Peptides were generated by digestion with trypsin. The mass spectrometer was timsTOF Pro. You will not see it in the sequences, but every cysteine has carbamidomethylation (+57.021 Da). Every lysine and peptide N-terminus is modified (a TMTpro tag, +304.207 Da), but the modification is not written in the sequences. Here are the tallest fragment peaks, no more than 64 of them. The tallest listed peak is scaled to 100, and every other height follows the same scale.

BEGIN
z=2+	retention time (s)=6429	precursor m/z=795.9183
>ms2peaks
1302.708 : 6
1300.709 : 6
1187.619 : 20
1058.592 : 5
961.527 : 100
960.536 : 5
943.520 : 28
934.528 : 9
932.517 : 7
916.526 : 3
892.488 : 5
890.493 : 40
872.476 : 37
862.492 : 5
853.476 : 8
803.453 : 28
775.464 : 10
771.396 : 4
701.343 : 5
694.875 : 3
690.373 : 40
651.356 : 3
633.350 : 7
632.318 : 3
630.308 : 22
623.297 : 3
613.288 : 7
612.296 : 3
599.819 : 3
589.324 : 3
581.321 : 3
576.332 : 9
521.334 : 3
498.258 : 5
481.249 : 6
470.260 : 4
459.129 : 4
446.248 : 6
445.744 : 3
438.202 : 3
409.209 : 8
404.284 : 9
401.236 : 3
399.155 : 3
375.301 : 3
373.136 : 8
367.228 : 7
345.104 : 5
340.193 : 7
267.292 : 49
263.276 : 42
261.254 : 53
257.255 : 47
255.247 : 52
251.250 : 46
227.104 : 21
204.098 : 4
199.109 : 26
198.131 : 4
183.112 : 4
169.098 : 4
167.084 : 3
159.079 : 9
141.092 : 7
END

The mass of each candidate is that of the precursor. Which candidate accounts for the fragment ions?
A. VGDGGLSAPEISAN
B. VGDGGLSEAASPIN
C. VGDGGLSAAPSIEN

A

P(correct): 0.99
Peak identities:
- 169.098: internal AP
- 199.109: internal PE-CO
- 204.098: y(2)
- 227.104: internal PE
- 404.284: b(1)
- 498.258: internal PEISA
- 576.332: b(3)
- 612.296: y(6)-H2O
- 613.288: y(6)-NH3
- 630.308: y(6)
- 633.350: b(4)
- 690.373: b(5)
- 701.343: y(7)
- 775.464: a(6)
- 803.453: b(6)
- 862.492: a(7)
- 872.476: b(7)-H2O
- 890.493: b(7)
- 943.520: b(8)-H2O
- 961.527: b(8)
- 1058.592: b(9)
- 1187.619: b(10)
- 1300.709: b(11)